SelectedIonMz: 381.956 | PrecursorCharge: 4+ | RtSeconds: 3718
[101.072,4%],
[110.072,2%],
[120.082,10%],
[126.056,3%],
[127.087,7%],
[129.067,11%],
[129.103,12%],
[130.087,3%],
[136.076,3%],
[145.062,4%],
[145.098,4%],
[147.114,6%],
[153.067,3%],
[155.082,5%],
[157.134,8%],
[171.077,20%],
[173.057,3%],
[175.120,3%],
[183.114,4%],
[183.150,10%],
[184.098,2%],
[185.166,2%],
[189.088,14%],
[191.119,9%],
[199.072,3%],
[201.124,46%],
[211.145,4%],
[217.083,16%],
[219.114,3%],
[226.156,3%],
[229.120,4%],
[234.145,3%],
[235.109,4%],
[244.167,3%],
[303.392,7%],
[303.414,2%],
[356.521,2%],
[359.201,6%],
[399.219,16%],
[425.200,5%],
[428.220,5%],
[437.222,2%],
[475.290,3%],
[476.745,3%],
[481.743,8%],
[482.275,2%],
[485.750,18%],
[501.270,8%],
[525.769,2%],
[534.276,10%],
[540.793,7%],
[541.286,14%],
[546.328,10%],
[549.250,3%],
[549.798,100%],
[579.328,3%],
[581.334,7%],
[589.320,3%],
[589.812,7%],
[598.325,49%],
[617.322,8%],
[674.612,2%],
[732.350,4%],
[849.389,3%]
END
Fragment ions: 147.11 is y1 +K | 244.17 is y2 +P | 617.32 is y5 +GC(+57.02)R | 732.35 is y6 +D | 501.27 is y8²⁺ +IR | 549.80 is y9²⁺ +P | 598.33 is y10²⁺ +P | 399.22 is y10³⁺ | 217.08 is b2 +TD | 129.10 is y1-H2O | 130.09 is y1-NH3 | 226.16 is y2-H2O | 540.79 is y9-H2O²⁺ | 541.29 is y9-NH3²⁺ | 589.32 is y10-H2O²⁺ | 589.81 is y10-NH3²⁺ | 199.07 is b2-H2O | 189.09 is a2 | 145.06 is int DG-CO | 173.06 is int DG | 183.15 is int LP-CO | 201.12 is int DL-CO | 211.15 is int LP | 229.12 is int DL | 482.28 is int PIRD | 579.33 is int PPIRD
Shortlist: {"TDLPPIRDGC(+57.02)RPK": "99%"}
Molecular formula: C64H109N21O20S; Theoretical neutral mass: 1523.7878 Da; Bond coverage: 8 of 12; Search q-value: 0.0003; Protein match: NADH dehydrogenase [ubiquinone] 1 alpha subcomplex subunit 12 (ND-B17.2, Q9VQD7); Residues: 92-104; Precursor neutral mass: 1523.795 Da; Residues the ladder does not order: T1-D2, I6-R7, G9-R11

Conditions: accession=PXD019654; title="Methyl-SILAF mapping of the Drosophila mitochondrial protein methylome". Sampled organism(s): Drosophila melanogaster. Proteolysis was carried out with trypsin. Spectra were acquired by HCD fragmentation.